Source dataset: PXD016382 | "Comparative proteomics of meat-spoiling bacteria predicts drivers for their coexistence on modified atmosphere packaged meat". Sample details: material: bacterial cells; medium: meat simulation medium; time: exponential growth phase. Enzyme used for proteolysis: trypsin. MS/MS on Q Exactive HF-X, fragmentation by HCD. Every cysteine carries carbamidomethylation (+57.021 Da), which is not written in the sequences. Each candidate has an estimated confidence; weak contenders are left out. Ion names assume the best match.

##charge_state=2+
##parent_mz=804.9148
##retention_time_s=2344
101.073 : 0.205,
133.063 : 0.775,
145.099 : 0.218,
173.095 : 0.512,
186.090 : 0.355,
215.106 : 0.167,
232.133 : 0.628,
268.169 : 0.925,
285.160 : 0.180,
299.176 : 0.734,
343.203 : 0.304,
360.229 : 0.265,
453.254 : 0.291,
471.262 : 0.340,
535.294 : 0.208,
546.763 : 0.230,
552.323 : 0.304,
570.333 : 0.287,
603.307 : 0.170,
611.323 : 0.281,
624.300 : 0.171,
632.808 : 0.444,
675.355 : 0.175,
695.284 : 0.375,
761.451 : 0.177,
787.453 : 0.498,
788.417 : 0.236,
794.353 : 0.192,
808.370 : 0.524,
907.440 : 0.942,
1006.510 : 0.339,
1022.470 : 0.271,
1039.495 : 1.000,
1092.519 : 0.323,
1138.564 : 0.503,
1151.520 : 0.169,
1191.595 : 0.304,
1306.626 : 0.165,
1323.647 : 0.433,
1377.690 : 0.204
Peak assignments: y1 +N at 133.063, y2 +V at 232.133, y5 +HEL at 611.323, y9 at 1039.495, y10 +V at 1138.564, y12 +GQ at 1323.647, b2 +AT at 173.095, b4 +IG at 343.203, b5 +Q at 471.262, b6 +V at 570.333, b12^2 at 632.808, b13 +L at 1377.690, y2-NH3 at 215.106, y9-NH3 at 1022.470, y12-NH3 at 1306.626, b3-H2O at 268.169, b5-H2O at 453.254, b6-H2O at 552.323, b12-NH3^2 at 624.300, a2 at 145.099, int GQ at 186.090, int GQV at 285.160, int IGQ at 299.176, imm(Q) at 101.073
Peptide call: ATIGQVGNEQHELVN (firm, 99%)
Chemical formula: C67H109N21O25
Monoisotopic mass: 1607.7903 Da
Mass error: +15.3 ppm
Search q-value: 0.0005
Source protein: Large ribosomal subunit protein uL2 (rplB, A0A1D2JV97)
Organism: Brochothrix thermosphacta
Precursor neutral mass: 1607.815 Da
Order not fixed by the main ion series: A1-T2, G7-Q10, H11-E12